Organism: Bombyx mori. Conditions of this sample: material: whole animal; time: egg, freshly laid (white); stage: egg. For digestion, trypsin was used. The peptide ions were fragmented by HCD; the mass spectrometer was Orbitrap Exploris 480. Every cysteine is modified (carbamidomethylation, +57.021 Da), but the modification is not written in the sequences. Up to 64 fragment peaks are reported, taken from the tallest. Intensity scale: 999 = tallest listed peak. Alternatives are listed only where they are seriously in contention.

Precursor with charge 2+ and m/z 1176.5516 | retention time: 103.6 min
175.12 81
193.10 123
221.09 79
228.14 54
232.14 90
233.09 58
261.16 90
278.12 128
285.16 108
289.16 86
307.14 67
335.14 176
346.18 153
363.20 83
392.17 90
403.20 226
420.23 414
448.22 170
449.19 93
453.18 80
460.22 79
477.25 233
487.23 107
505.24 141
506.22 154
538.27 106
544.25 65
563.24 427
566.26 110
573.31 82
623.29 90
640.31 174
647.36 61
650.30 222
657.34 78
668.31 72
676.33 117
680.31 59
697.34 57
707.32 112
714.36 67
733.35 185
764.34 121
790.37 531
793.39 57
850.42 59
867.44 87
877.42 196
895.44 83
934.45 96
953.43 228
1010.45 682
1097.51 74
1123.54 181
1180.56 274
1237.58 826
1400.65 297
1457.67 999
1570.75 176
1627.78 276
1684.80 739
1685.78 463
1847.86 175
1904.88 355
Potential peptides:
* GYGGLGYGGLGYGGLGYGGLGGGCGR (high, 99%)
Formula: C103H150N30O32S
Measured neutral mass: 2351.089 Da
Order not fixed by the main ion series: G1-Y2, G23-C24
Ion assignments:
175.12  y(1)
193.10  a(2)
221.09  b(2)
228.14  GGL internal
232.14  y(2)
278.12  b(3)
285.16  GGLG internal
307.14  a(4)
335.14  b(4)
420.23  a(5)
448.22  b(5)
449.19  y(4)
477.25  a(6)
487.23  b(6)-H2O
505.24  b(6)
506.22  y(5)
563.24  y(6)
640.31  a(7)
650.30  b(7)-H2O
668.31  b(7)
676.33  y(7)
707.32  b(8)-H2O
733.35  y(8)
764.34  b(9)-H2O
790.37  y(9)
867.44  a(10)
877.42  b(10)-H2O
895.44  b(10)
934.45  b(11)-H2O
953.43  y(10)
1010.45  y(11)
1097.51  b(12)-H2O
1123.54  y(12)
1180.56  y(13)
1237.58  y(14)
1400.65  y(15)
1457.67  y(16)
1570.75  y(17)
1627.78  y(18)
1684.80  y(19)
1847.86  y(20)
1904.88  y(21)